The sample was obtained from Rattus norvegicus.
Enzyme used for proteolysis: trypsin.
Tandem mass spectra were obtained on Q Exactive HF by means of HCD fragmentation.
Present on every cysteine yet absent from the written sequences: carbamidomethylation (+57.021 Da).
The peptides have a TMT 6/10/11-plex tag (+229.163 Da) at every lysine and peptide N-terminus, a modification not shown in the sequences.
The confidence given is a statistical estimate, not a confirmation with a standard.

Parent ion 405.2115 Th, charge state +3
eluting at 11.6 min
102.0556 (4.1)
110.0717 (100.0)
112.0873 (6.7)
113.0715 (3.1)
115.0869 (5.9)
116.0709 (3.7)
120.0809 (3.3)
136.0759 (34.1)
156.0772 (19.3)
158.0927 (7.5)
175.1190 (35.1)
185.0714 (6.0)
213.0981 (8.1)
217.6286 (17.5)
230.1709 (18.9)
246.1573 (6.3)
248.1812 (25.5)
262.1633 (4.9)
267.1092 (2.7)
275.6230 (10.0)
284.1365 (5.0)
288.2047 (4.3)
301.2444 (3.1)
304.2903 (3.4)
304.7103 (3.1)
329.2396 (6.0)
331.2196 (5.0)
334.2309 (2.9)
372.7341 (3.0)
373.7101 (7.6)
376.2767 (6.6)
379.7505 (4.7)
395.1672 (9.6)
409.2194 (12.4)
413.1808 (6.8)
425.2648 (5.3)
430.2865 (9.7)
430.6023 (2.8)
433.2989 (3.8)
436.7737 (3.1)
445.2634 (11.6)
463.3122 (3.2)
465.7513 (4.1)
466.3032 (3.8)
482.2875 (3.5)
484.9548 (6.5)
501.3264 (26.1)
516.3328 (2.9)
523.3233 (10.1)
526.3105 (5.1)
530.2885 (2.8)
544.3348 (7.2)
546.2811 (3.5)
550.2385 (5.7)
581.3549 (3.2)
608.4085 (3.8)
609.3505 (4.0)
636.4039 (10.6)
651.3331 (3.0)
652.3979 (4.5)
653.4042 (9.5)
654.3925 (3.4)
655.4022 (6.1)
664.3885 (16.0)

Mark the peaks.
y1 156.08; y2 213.10; y3 284.14; y4 413.18; y5 550.24; y5^2 275.62; b1 331.22; b2 430.29; b3 501.33; b4 664.39; b6^2 465.75; y4-18 395.17; internal HE 267.11; Imm-E 102.06; Imm-H 110.07; Imm-Y 136.08; intact tag 230.17

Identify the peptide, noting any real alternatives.
1) TVAYHEAGH: firm